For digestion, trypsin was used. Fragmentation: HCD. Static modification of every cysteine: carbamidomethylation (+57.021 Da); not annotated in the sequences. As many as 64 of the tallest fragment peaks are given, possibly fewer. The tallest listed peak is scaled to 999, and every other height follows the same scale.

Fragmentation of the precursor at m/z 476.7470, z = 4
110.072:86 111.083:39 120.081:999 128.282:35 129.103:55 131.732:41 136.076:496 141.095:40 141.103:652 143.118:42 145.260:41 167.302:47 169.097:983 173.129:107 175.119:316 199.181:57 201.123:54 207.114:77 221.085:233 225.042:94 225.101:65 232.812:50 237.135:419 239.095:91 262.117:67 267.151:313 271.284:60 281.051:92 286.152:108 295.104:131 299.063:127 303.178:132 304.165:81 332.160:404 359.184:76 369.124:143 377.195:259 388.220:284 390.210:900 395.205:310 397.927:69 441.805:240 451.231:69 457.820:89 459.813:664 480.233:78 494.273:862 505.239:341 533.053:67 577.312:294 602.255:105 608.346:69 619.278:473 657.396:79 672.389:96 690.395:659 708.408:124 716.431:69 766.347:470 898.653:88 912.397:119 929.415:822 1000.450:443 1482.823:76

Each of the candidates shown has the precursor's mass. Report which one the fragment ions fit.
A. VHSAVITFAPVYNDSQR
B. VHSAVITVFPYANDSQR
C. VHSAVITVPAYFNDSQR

Answer: C
In terms of matched b and y ions, the counts are 9 for A, 9 for B and 12 for C.

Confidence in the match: 0.99
What each peak is:
ion	m/z
F immonium	120.081
internal PA	169.097
y3	390.210
b5	494.273
y7	929.415
b7-H2O	690.395
internal PA-CO	141.103
Y immonium	136.076
y5	619.278
y6	766.347
y8	1000.450
b2	237.135
internal PAY	332.160
y4	505.239
y1	175.119
b4	395.205
b4-H2O	377.195
y2	303.178
b7	708.408
y2-NH3	286.152
internal TV-CO	173.129
y5-NH3	602.255
H immonium	110.072
internal FN	262.117
internal HS	225.101
internal TV	201.123